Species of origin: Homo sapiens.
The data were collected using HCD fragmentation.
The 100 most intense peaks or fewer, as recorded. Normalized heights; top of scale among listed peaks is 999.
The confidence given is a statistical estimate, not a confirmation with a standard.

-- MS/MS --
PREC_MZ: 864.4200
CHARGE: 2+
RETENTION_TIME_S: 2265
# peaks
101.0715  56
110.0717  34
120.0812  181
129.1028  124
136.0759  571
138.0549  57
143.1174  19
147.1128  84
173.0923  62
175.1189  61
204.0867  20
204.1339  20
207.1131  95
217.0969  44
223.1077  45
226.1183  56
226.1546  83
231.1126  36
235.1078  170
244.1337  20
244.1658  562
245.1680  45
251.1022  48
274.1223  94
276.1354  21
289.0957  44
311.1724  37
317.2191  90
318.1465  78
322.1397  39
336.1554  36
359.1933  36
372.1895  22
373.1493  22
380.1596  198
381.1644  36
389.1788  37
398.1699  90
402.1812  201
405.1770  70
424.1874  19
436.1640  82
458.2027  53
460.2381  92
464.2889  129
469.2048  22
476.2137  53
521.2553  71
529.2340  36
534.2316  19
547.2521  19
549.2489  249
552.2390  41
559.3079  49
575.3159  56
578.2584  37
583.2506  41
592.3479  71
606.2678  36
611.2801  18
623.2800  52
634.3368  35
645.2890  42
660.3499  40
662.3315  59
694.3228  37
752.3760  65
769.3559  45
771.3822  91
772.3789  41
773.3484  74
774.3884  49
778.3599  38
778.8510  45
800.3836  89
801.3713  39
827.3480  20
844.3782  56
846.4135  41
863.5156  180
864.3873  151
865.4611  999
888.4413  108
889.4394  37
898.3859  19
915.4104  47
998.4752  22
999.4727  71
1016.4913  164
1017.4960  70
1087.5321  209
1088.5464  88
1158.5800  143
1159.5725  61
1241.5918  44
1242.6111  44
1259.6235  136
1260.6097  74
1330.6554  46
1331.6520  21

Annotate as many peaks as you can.
immonium Y	136.0759
y2	244.1658
y10	1087.5321
b3-H2O	380.1596
immonium F	120.0812
b2	235.1078
y9	1016.4913
y11	1158.5800
y12	1259.6235
y1-H2O	129.1028
y8	888.4413
a2	207.1131
y4	460.2381
b3	398.1699
y1	147.1128
y2-H2O	226.1546
int. YAT-H2O	318.1465
y9-NH3	999.4727
y9 isotope	1017.4960
int. AT	173.0923
immonium Q	101.0715
b6-H2O	623.2800
y7	774.3884
y5	559.3079
int. SY	251.1022
y13	1330.6554
y2 isotope	245.1680
int. SY-CO	223.1077
y12-NH3	1242.6111
y12-H2O	1241.5918
b2-H2O	217.0969
b5-H2O	552.2390
y6	660.3499
int. SYA	322.1397
y8 isotope	889.4394
b7-H2O	694.3228
y3	359.1933
b3-H2O isotope	381.1644
int. YAT	336.1554
b4	469.2048
y9-H2O	998.4752
int. TAAQ	372.1895
y13 isotope	1331.6520

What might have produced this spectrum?
FSYATAAQNNTVTDPK
Est. probability: 99%

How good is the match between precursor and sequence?
The calculated m/z is 864.4154, so the error is +5.3 ppm.

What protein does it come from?
Myotubularin-related protein 12 (MTMR12, Q9C0I1), residues 184 to 199.